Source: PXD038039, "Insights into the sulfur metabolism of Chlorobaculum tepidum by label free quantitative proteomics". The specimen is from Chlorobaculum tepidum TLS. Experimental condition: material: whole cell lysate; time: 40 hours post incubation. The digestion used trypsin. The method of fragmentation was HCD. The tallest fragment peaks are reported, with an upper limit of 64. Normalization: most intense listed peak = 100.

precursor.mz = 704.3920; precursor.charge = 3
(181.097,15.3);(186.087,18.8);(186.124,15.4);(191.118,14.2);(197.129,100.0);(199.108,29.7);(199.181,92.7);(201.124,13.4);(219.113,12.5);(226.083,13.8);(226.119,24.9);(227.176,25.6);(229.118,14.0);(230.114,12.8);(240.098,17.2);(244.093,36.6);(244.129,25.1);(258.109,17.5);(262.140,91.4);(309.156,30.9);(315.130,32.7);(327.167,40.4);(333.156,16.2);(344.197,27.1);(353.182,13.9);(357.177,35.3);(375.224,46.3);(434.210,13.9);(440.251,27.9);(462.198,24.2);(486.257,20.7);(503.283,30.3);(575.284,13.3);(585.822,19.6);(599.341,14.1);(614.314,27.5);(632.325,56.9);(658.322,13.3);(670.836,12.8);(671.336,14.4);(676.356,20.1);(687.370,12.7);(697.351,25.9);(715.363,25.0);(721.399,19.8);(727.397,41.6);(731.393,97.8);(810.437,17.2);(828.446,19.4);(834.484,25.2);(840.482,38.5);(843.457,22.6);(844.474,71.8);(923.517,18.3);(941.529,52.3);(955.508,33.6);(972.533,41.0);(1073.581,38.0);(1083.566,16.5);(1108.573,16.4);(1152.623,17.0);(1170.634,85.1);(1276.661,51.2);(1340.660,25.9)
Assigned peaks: 181.097 = int TP-H2O, 199.108 = int TP, 199.181 = a2, 201.124 = int ID-CO, 227.176 = b2, 229.118 = int ID, 230.114 = int TQ, 240.098 = int EQ-H2O, 244.129 = y2-H2O, 258.109 = int EQ, 262.140 = y2, 309.156 = int PTQ-H2O, 327.167 = int PTQ, 357.177 = int VEQ, 375.224 = y3, 440.251 = int QLTP, 486.257 = y4-NH3, 503.283 = y4, 585.822 = y10++, 599.341 = b5, 614.314 = y5-H2O, 632.325 = y5, 727.397 = b6, 731.393 = y6, 840.482 = b7, 844.474 = y7, 923.517 = b8-H2O, 941.529 = b8, 955.508 = y8-NH3, 972.533 = y8, 1073.581 = y9, 1152.623 = y10-H2O, 1170.634 = y10
ID: LIDKEQLTPTQIVEQLDK (prob. 99%)
Molecular formula: C93H159N23O32; Calculated monoisotopic mass: 2110.1522 Da; Intensity explained: 63%; Protein: ATP-dependent protease ATPase subunit HslU (hslU, Q8KD63); Residues: 14-31; Species: Chlorobaculum tepidum; Observed mass: 2110.154 Da